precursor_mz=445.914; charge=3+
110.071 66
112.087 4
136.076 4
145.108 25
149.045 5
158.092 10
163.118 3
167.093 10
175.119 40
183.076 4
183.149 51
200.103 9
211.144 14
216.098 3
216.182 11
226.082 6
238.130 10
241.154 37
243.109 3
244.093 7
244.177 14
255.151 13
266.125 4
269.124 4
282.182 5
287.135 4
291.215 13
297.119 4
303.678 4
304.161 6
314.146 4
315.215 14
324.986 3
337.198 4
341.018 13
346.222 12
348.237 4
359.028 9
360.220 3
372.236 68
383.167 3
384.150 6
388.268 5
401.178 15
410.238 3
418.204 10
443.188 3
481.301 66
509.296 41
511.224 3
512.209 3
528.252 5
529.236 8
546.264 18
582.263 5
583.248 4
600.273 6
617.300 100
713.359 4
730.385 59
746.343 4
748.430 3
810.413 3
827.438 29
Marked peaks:
* 110.071 = immonium H
* 112.087 = immonium R-17
* 145.108 = intact tag
* 158.092 = y1-17
* 175.119 = y1
* 183.149 = internal PL-28
* 200.103 = internal AQ
* 211.144 = internal PL
* 216.098 = internal NE-28
* 216.182 = a1
* 226.082 = internal NE-18
* 243.109 = internal QN
* 244.093 = internal NE
* 244.177 = b1
* 255.151 = b4^2
* 266.125 = internal AGH
* 282.182 = internal PLA
* 287.135 = y2-17
* 303.678 = b5^2
* 304.161 = y2
* 314.146 = internal AQN
* 315.215 = b2
* 360.220 = b6^2
* 372.236 = b3
* 401.178 = y3-17
* 410.238 = internal PLAQ
* 418.204 = y3
* 443.188 = internal AQNE
* 481.301 = a4
* 509.296 = b4
* 528.252 = y4-18
* 529.236 = y4-17
* 546.264 = y4
* 600.273 = y5-17
* 617.300 = y5
* 713.359 = y6-17
* 730.385 = y6
* 810.413 = y7-17
* 827.438 = y7
Possible peptides:
- [iTRAQ4plex]-VAGHPLAQNER	0.99
Monoisotopic mass: 1334.7177 Da
Intensity explained: 81%
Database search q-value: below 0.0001
Protein: Sorting nexin-3 (Snx3, O70492)
Taxon: Mus musculus
Measured neutral mass: 1334.720 Da
Order not fixed by the main ion series: none

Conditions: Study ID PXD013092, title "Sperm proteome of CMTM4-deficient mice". Biological source: Mus musculus. Digested with trypsin. The instrument used was Q Exactive.